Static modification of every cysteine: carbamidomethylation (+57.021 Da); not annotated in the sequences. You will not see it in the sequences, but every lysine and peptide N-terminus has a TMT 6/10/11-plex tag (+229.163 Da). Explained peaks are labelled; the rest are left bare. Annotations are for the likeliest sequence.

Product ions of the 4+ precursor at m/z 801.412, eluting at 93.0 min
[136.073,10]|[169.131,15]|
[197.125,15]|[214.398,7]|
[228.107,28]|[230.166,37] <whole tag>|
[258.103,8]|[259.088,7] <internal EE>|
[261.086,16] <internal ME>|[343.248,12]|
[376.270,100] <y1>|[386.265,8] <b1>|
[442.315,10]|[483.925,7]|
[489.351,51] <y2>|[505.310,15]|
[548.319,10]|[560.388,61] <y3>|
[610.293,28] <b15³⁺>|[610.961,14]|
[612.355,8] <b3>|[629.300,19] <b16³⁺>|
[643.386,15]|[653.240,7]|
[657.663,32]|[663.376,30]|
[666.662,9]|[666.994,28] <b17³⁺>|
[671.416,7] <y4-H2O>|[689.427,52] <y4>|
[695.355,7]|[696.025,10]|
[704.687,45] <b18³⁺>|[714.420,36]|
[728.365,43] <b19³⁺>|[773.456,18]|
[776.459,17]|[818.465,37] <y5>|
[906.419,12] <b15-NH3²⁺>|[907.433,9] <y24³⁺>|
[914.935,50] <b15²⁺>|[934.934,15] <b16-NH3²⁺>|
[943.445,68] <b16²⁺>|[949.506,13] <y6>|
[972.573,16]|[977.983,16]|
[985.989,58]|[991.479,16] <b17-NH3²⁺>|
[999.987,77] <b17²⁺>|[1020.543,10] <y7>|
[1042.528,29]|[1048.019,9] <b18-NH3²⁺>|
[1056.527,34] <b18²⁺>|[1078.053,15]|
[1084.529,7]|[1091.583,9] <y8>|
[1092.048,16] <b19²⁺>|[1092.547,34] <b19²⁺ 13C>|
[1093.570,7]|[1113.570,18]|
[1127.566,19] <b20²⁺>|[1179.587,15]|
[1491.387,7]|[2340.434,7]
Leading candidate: RPECFGPALRGEGGN(deam)GLLAAMEEAIK
Confidence: 75%

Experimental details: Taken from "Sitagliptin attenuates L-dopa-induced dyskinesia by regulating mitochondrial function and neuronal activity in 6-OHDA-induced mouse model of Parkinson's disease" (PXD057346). Derived from Mus musculus. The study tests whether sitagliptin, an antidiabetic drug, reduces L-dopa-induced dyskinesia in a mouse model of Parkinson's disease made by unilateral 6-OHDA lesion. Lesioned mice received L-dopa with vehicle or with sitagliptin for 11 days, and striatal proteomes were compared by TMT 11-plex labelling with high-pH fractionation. Conditions of this sample: run type: fraction series; material: striatum; mixed conditions: vehicle + L-dopa and sitagliptin + L-dopa; fraction: fraction 03. Protein cleavage by trypsin. How were the spectra acquired? On Orbitrap Exploris 240, using HCD.